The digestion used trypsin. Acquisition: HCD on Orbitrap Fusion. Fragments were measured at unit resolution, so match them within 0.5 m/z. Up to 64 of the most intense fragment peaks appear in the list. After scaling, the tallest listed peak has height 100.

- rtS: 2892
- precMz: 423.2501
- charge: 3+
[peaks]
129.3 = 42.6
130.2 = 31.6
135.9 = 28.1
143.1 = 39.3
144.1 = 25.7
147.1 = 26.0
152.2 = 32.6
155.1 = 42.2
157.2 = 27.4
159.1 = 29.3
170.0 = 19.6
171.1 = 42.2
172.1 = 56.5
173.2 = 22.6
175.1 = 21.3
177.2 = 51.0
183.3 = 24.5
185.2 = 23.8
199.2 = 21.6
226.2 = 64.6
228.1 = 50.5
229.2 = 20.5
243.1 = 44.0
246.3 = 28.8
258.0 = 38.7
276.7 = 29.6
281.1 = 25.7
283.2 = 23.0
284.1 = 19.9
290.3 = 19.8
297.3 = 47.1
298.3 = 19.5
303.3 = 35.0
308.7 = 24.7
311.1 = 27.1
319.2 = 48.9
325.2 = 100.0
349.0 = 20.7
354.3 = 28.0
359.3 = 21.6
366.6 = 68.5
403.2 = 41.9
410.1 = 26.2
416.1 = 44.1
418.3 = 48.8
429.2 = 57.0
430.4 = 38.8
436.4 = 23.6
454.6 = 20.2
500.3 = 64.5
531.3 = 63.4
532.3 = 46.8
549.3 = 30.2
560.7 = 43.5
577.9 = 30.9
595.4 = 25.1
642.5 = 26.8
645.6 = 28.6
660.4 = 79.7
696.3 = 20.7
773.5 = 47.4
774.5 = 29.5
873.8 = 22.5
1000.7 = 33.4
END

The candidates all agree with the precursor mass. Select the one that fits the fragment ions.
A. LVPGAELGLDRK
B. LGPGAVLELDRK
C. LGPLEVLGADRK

B, sequence LGPGAVLELDRK. Matched ions (b and y): 7 for A, 14 for B and 9 for C.

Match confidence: 99%
Labelled peaks: 147.1 -> y1+ +K, 303.3 -> y2+ +R, 152.2 -> y2++, 418.3 -> y3+ +D, 531.3 -> y4+ +L, 660.4 -> y5+ +E, 773.5 -> y6+ +L, 1000.7 -> y9+ +GAV, 549.3 -> y10++ +P, 577.9 -> y11++ +G, 171.1 -> b2+ +LG, 325.2 -> b4+ +PG, 143.1 -> a2+, 774.5 -> y6+ M+1